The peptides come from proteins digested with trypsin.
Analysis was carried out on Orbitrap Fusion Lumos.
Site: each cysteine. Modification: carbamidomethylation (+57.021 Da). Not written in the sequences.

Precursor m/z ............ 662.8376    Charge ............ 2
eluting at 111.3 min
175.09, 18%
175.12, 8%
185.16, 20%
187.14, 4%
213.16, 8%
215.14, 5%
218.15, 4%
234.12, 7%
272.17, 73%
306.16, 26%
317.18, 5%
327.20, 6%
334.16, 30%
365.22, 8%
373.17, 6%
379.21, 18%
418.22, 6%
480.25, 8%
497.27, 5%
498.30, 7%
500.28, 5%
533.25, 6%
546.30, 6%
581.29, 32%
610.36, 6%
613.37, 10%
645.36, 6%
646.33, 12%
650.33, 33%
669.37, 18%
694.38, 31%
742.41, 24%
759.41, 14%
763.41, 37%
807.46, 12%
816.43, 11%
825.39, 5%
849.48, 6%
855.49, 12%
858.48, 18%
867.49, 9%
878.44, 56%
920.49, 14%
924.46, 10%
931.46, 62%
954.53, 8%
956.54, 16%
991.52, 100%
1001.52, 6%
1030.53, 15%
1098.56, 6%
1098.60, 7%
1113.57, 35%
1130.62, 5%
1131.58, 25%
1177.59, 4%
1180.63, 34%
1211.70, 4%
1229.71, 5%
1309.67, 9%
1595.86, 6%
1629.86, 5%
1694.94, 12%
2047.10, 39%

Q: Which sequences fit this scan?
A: {"FWLDLGVDGFR": "high"}

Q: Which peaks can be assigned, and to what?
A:
y(1) 175.12
y(3) 379.21
y(6) 650.33
y(7) 763.41
y(8) 878.44
y(9) 991.52
y(10) 1177.59
b(2) 334.16
a(2) 306.16

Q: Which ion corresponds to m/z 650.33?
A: Peak at m/z 650.33, assigned y(6): the last 6 residues (GVDGFR), charge 1+.